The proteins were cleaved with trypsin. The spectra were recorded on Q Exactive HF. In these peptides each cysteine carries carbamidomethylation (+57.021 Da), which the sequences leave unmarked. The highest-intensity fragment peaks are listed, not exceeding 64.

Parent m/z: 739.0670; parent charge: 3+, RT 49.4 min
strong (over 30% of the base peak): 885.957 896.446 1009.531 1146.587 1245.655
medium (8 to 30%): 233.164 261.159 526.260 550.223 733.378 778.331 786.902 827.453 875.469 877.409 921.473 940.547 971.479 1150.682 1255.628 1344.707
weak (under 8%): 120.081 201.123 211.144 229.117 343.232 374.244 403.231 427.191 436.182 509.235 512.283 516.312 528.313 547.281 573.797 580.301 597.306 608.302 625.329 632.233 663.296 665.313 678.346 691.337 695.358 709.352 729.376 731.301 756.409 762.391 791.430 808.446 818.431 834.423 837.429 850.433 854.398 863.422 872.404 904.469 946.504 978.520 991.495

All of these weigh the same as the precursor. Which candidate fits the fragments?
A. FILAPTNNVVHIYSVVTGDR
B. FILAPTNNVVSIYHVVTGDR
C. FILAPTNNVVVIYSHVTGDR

Answer: A (FILAPTNNVVHIYSVVTGDR). Number of matched b and y ions: 14 for A, 11 for B and 11 for C.

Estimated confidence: very high, 99%
Annotation: 120.081 -> F immonium | 201.123 -> internal-VT | 233.164 -> a2 | 261.159 -> b2 | 374.244 -> b3 | 427.191 -> internal-PTNN | 526.260 -> internal-PTNNV | 547.281 -> y5 | 573.797 -> y10^2+ | 625.329 -> internal-PTNNVV | 733.378 -> y7 | 786.902 -> y14^2+ | 837.429 -> y15^2+ | 885.957 -> y16^2+ | 896.446 -> y8 | 921.473 -> y17^2+ | 1009.531 -> y9 | 1146.587 -> y10 | 1245.655 -> y11 | 1344.707 -> y12